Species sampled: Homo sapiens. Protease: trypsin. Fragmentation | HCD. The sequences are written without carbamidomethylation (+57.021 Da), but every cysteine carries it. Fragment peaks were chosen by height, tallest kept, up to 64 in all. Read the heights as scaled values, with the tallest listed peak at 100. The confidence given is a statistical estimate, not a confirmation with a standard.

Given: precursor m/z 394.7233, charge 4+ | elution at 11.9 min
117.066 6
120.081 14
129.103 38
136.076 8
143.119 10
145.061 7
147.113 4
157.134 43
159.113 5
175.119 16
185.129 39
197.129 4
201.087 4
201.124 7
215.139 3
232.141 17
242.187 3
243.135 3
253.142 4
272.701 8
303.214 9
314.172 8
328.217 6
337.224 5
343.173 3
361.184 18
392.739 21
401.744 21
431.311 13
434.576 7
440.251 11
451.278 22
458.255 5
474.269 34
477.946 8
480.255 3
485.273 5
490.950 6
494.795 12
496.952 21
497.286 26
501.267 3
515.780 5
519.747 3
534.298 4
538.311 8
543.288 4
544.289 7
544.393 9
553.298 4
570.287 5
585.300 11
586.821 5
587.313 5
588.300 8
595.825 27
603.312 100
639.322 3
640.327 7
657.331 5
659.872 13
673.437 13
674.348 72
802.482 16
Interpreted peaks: y(1) +R = 175.119, y(2) +K = 303.214, y(3) +K = 431.311, y(4) +L = 544.393, y(4)(2+) = 272.701, y(5) +E = 673.437, y(5)(2+) = 337.224, y(6) +E = 802.482, y(6)(2+) = 401.744, y(7)(2+) +V = 451.278, y(8)(2+) +S = 494.795, y(9)(2+) +S = 538.311, y(10)(2+) +D = 595.825, y(11)(2+) +K = 659.872, y(11)(3+) = 440.251, y(12)(3+) +L = 477.946, y(13)(3+) +G = 496.952, b(2) +SG = 145.061, b(5) +LKD = 501.267, b(6) +S = 588.300, y(5)-H2O(2+) = 328.217, y(6)-H2O(2+) = 392.739, y(10)-H2O(2+) = 586.821, y(10)-NH3(2+) = 587.313, b(6)-H2O = 570.287, a(2) = 117.066, y(13)(3+)+i = 497.286
Suggested sequence: SGLKDSSVEELKKR [very high]
PTMs: none
Mass error: +0.8 ppm
Cleavages seen: 13 of 13
Protein match: RNA polymerase II-associated protein 3 (RPAP3, Q9H6T3)
Protein positions: 649-662
Protein's organism: Homo sapiens
Order not fixed by the main ion series: none